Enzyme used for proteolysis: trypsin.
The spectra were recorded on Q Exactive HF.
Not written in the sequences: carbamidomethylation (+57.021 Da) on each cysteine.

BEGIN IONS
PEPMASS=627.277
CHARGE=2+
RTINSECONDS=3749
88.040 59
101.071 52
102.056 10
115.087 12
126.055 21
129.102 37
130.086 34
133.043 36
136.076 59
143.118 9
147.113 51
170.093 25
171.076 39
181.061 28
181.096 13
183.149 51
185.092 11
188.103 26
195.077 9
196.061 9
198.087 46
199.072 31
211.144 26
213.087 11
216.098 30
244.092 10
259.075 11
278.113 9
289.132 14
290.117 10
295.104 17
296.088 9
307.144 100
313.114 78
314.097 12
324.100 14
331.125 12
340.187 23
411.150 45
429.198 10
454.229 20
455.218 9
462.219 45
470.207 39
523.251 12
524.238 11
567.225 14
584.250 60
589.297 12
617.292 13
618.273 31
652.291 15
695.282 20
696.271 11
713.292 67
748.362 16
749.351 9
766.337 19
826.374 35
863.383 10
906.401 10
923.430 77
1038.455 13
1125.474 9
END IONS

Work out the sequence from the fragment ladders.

The precursor's neutral mass is 1252.539 Da, given m/z 627.277 and charge 2+.

The y-ion series, read from the C-terminus, with a start of 19.018 (water plus a proton):
y1 147.113: +128.095 = K
y2 307.144: +160.031 = C(+57.02)
y3 470.207: +163.063 = Y
y4 584.250: +114.043 = N
y5 713.292: +129.042 = E
y6 826.374: +113.082 = L/I
y7 923.430: +97.056 = P
y8 1038.455: +115.025 = D
The whole peptide (MH+) lies 215.09 above the last y ion, matching a gap (could be N + T, or Q + S, in either order)

For the b series, read from the N-terminus and start from a proton (1.007):
b2 216.098: +215.091 = a gap (could be N + T, or Q + S, in either order)
b3 331.125: +115.027 = D

Partial sequence: [215.091 Da]DPLENYCK. Each L may be isoleucine.

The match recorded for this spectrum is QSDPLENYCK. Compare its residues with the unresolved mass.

QS accounts for the 215.091 gap (calc. 215.091).
The peptide's calculated mass is 1252.539 Da.

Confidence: 99%
Labelled peaks:
88.040,imm. D
101.071,a(1)
102.056,imm. E
129.102,y(1)-18
130.086,y(1)-17
133.043,imm. C(cam)
136.076,imm. Y
147.113,y(1)
183.149,int(PL-28)
185.092,int(DP-28)
188.103,a(2)
198.087,b(2)-18
199.072,b(2)-17
211.144,int(PL)
213.087,int(DP)
216.098,b(2)
244.092,int(EN)
278.113,int(NY)
289.132,y(2)-18
290.117,y(2)-17
307.144,y(2)
313.114,b(3)-18
314.097,b(3)-17
324.100,int(YC)
331.125,b(3)
340.187,int(PLE)
411.150,b(4)-17
454.229,int(PLEN)
462.219,y(7)^2
470.207,y(3)
523.251,b(5)-18
524.238,b(5)-17
567.225,y(4)-17
584.250,y(4)
617.292,int(PLENY)
618.273,p-18^2
652.291,b(6)-18
695.282,y(5)-18
696.271,y(5)-17
713.292,y(5)
766.337,b(7)-18
826.374,y(6)
906.401,y(7)-17
923.430,y(7)
1038.455,y(8)